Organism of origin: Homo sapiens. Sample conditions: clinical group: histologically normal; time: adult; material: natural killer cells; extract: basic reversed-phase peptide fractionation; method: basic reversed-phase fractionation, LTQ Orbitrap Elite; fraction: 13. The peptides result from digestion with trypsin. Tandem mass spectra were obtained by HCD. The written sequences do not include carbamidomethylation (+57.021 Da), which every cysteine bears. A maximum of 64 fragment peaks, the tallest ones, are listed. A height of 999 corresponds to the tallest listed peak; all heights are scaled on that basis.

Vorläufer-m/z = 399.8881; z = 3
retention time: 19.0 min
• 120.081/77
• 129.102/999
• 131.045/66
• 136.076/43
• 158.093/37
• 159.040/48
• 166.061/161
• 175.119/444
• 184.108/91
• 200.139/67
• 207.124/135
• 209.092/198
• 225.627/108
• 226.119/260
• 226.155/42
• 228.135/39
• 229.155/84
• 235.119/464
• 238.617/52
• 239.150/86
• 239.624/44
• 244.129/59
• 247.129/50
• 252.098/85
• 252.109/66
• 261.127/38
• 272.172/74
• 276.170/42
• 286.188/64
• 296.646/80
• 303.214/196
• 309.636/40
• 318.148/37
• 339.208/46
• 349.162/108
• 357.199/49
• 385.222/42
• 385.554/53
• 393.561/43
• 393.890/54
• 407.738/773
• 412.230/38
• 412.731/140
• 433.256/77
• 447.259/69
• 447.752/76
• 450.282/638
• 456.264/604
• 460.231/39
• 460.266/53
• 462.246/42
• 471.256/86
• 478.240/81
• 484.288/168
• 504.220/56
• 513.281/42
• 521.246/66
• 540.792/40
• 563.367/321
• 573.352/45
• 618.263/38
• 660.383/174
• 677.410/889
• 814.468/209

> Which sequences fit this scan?
- [Carbamyl]-DKPHNIFKR: 0.99

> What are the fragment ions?
120.08 (immonium F); 131.05 (a1); 158.09 (y1-NH3); 159.04 (b1); 175.12 (y1); 200.14 (int NI-CO); 207.12 (int PH-CO); 226.16 (int KP); 228.14 (int NI); 235.12 (int PH); 252.11 (int HN); 261.13 (b4²⁺); 276.17 (int FK); 286.19 (y2-NH3); 303.21 (y2); 309.64 (b5-NH3²⁺); 318.15 (b5²⁺); 339.21 (y5²⁺); 349.16 (int PHN); 407.74 (y6²⁺); 433.26 (y3-NH3); 447.75 (y7-NH3²⁺); 450.28 (y3); 456.26 (y7²⁺); 462.25 (int PHNI); 504.22 (b4-NH3); 521.25 (b4); 563.37 (y4); 618.26 (b5-NH3); 660.38 (y5-NH3); 677.41 (y5); 814.47 (y6)

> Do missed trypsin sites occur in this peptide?
1; cleavage was missed after K8.

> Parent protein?
DnaJ homolog subfamily B member 1 (DNAJB1, P25685), residues 241 to 249.

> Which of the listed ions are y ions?
y1, y2, y3, y4, y5, y6 and y7.

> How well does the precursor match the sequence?
Compared with the calculated m/z (399.8878), the error amounts to +0.9 ppm.